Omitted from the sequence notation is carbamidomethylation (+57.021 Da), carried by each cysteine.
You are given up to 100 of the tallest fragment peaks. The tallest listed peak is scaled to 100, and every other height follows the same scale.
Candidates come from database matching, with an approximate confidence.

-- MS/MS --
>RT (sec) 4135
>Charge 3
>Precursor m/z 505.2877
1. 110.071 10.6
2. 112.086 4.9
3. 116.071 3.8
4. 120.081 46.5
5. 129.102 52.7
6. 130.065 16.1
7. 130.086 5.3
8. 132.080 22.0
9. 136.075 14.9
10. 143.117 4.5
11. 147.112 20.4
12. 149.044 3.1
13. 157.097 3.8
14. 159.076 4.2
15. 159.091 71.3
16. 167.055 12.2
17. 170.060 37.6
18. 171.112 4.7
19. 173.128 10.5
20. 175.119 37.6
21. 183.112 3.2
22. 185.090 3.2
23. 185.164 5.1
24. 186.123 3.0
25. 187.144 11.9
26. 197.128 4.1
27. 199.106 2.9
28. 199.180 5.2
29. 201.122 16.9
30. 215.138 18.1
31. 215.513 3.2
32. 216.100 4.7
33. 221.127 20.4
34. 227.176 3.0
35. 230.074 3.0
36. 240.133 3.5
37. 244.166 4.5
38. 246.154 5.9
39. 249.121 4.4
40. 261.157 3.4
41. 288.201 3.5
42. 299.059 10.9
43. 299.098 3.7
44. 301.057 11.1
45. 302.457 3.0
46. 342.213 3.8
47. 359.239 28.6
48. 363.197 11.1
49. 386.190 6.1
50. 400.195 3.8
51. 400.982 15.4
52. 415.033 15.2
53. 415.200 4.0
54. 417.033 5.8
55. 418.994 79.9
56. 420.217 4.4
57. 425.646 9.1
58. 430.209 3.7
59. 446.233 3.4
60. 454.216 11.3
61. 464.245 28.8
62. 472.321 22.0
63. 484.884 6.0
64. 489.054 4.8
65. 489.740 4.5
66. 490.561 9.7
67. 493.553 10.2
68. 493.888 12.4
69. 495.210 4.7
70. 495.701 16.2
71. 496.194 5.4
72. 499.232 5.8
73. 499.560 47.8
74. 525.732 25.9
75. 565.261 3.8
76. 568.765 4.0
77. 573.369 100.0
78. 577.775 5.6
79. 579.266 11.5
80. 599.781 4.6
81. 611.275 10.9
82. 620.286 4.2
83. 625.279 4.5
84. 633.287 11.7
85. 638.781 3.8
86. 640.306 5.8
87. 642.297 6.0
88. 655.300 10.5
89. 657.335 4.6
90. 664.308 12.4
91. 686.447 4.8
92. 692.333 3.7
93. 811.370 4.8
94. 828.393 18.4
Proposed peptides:
1. KWDLNNGITLIAR | 99%
PTMs: none
Theoretical neutral mass: 1512.8413 Da
Explained intensity: 27%
Observed mass: 1512.841 Da
Explained peaks: {"immonium R-NH3": 112.09, "immonium W": 159.09, "y1": 175.12, "y2": 246.15, "y3-NH3": 342.21, "y3": 359.24, "b6^2": 386.19, "b3": 430.21, "y4": 472.32, "y5": 573.37, "b5-NH3": 640.31, "b5": 657.34, "y6": 686.45, "b7-NH3": 811.37, "b7": 828.39}

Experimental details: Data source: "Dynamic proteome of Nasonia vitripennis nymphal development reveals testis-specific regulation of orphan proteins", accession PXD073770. Sample species: Nasonia vitripennis. Protein cleavage by trypsin. Which instrument? Q Exactive HF.